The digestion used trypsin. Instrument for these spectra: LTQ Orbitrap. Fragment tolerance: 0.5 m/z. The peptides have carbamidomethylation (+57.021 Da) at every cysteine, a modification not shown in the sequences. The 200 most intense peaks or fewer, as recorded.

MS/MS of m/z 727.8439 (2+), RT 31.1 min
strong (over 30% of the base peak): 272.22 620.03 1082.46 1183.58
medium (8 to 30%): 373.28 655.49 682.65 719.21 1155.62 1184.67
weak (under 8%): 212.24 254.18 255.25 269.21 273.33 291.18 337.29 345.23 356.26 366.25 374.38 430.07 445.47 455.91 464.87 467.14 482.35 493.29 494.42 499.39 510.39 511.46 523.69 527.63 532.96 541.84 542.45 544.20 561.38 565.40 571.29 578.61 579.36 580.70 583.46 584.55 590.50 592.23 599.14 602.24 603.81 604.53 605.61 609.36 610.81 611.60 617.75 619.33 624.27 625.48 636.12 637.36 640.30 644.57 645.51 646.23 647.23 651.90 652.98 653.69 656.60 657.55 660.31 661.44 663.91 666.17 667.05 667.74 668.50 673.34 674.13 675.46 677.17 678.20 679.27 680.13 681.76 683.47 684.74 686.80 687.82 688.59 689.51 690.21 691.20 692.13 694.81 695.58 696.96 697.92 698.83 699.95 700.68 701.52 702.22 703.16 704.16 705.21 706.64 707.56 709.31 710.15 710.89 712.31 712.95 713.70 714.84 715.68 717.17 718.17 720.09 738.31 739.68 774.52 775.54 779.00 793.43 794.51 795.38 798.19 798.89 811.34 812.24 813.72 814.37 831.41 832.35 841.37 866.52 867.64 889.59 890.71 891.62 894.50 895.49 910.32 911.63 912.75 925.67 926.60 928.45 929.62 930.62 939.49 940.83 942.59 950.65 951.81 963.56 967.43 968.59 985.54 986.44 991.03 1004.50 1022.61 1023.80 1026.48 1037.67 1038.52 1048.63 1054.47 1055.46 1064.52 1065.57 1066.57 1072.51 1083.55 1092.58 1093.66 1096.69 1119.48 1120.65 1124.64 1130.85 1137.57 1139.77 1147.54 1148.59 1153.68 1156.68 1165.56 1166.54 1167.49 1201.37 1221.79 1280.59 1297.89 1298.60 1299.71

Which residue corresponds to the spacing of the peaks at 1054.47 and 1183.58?
That is a gap of 129.11, so it matches glutamate (E) (residue mass 129.04).

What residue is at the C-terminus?
Arginine, written R.

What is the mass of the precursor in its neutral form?
Evaluating 2 × (m/z − 1.00728) gives 1453.673 Da.

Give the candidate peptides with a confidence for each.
{"SERPGPGGGVCEPR": "99%"}

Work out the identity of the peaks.
1183.58 [b12]; 1082.46 [y11]; 272.22 [y2]; 620.03 [y12^2+]; 1184.67 [b12 M+1]; 719.21 [p-H2O^2+]; 1155.62 [a12]; 373.28 [b3]; 1083.55 [y11 M+1]; 541.84 [y11^2+]; 967.43 [y10-H2O]; 1054.47 [b11]; 928.45 [y9]; 255.25 [y2-NH3]; 464.87 [y9^2+]; 985.54 [y10]; 894.50 [b10]; 1165.56 [b12-H2O]; 774.52 [y7]; 968.59 [y10-H2O M+1]; 929.62 [y9 M+1]; 1055.46 [b11 M+1]; 895.49 [b10 M+1]; 374.38 [b3 M+1]; 775.54 [y7 M+1]; 986.44 [y10 M+1]

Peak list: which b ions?
b3, b10, b11 and b12.

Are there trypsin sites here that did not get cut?
None were missed.